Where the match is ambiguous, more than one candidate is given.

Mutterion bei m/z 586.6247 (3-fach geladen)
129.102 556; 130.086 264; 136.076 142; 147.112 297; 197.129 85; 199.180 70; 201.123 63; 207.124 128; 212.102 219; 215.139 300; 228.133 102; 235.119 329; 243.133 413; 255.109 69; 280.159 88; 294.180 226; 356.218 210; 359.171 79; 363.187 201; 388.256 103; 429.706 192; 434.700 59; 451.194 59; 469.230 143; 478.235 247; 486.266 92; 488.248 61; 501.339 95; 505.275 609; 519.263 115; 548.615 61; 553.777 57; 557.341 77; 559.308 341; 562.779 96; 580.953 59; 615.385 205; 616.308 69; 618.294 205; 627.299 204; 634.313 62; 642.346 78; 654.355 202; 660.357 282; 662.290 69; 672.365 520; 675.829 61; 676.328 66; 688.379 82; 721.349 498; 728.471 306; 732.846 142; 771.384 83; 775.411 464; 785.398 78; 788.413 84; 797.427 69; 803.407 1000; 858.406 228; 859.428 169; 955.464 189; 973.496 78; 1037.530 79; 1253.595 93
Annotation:
803.407,b7
505.275,y4
129.102,y1-H2O
672.365,b6
721.349,y6
775.411,a7
235.119,int(PH)
215.139,int(LT)
147.112,y1
130.086,y1-NH3
478.235,y8++
858.406,y7
294.180,y2
212.102,int(PN)
618.294,b11-H2O++
627.299,b11++
654.355,b6-H2O
429.706,y7++
955.464,y8
469.230,y8-H2O++
732.846,b13++
207.124,int(PH-CO)
519.263,b9++
562.779,b10++
1253.595,b11
486.266,b4
197.129,int(LT-H2O)
359.171,int(PNF)
1037.530,b9
785.398,b7-H2O
255.109,b2-NH3
616.308,y5-H2O
662.290,int(PHSEPN)
676.328,b12++ M+1
201.123,int(TV)
634.313,y5
488.248,y4-NH3
675.829,b12++
580.953,precursor-NH3+++
451.194,int(PHSE)
553.777,b10-H2O++
Ranked matches: {"DRLTVSMPHSEPNFK": "near certain, 99%"}
Chemical formula: C76H120N22O24S | Calculated mass: 1756.8567 Da | Error: -2.5 ppm | Matched intensity: 72% | Bonds covered: 10 of 14 | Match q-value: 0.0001 | Protein match: Urease accessory protein UreE (ureE, A0A1Q9JC52) | Location: 147-161 | Measured neutral mass: 1756.852 Da | Order not fixed by the main ion series: D1-T4, V5-S6
Further peaks fit a co-eluting peptide: IEIIQTSNAQTPVTDK (3+, m/z 586.65): b2 243.133, b3 356.218, y3 363.187, y5 559.308, y6 660.357, y7 788.413, y9 973.496

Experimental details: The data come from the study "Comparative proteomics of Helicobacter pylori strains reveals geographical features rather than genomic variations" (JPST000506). Recorded for this sample: organism: Helicobacter pylori. Enzyme used for proteolysis: trypsin.